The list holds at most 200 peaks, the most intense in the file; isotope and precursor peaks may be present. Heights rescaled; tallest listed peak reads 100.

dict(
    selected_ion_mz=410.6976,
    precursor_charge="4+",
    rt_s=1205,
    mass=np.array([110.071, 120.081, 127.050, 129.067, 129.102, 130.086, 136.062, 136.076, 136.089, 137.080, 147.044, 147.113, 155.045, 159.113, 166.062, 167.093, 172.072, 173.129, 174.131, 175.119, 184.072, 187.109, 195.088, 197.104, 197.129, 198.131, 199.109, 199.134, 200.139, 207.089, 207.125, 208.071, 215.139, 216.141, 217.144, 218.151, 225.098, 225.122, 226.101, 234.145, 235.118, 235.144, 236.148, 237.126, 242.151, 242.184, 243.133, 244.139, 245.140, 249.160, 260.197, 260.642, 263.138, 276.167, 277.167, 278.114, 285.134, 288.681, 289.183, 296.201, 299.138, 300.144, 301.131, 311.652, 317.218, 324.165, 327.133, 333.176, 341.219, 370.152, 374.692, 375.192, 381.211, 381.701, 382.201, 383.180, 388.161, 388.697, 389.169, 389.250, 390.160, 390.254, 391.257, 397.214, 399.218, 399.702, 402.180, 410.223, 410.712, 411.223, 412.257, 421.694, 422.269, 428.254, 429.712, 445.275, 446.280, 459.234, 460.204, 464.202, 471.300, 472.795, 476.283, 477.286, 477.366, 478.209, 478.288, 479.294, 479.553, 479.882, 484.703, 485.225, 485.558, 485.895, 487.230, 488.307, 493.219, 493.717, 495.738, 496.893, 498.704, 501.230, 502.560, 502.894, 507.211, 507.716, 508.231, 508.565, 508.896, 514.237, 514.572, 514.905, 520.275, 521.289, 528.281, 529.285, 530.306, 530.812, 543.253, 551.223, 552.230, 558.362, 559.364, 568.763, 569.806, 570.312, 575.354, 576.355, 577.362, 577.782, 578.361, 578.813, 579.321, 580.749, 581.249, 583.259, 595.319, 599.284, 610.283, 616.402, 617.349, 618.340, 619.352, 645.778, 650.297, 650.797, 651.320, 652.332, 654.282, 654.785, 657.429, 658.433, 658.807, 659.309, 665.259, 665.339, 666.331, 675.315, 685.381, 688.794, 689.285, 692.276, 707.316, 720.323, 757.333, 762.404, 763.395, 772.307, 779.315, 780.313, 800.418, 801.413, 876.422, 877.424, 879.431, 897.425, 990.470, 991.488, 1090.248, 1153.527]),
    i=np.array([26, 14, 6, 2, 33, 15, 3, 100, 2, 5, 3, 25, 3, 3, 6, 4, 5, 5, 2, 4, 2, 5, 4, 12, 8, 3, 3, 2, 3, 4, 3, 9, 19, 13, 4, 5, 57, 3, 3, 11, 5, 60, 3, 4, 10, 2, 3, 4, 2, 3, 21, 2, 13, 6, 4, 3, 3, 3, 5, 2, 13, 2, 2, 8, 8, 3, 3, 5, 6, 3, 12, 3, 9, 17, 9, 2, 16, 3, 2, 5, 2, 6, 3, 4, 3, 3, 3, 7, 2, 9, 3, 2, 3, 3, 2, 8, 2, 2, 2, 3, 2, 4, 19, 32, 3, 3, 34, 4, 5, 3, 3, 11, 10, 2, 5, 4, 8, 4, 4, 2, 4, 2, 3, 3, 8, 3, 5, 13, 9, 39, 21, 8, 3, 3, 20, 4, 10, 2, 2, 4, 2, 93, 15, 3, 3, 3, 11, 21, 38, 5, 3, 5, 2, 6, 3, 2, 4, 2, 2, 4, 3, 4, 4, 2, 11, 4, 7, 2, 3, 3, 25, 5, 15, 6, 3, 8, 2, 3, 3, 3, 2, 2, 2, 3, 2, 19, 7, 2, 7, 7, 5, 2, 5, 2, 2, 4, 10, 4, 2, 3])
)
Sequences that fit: {"VSHYYNNPHFFSK": "99%"}
Mods: none
Chemical formula: C78H102N20O20
Error: +2.1 ppm
Intensity explained: 33%
Protein's organism: Cellulophaga lytica
Residues whose order the peaks leave open: none
What each peak is: {"147.113": "y1", "234.145": "y2", "381.211": "y3", "528.281": "y4", "665.339": "y5", "333.176": "y5^2", "762.404": "y6", "381.701": "y6^2", "876.422": "y7", "990.470": "y8", "495.738": "y8^2", "1153.527": "y9", "658.807": "y10^2", "485.225": "y11^3", "514.237": "y12^3", "187.109": "b2", "324.165": "b3", "487.230": "b4", "650.297": "b5", "129.102": "y1-H2O", "130.086": "y1-NH3", "429.712": "y7-H2O^2", "568.763": "y9-NH3^2", "235.118": "b4-H2O^2", "159.113": "a2", "459.234": "a4", "370.152": "int. SHY-H2O", "388.161": "int. SHY", "551.223": "int. SHYY", "110.071": "immonium H", "120.081": "immonium F", "136.076": "immonium Y", "137.080": "immonium Y+i", "382.201": "y6^2+i", "389.169": "int. SHY+i", "485.558": "y11^3+i", "485.895": "y11^3+2i", "514.572": "y12^3+i", "514.905": "y12^3+2i", "529.285": "y4+i", "552.230": "int. SHYY+i", "659.309": "y10^2+i", "877.424": "y7+i"}

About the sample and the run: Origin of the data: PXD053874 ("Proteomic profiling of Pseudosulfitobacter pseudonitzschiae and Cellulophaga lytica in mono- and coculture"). The study covers Cellulophaga lytica and Pseudosulfitobacter pseudonitzschiae. Experimental condition: material: cells from agar colonies; medium: RMAR agar (1.2% agar). For digestion, trypsin was used. Acquired on Orbitrap Exploris 480 with HCD.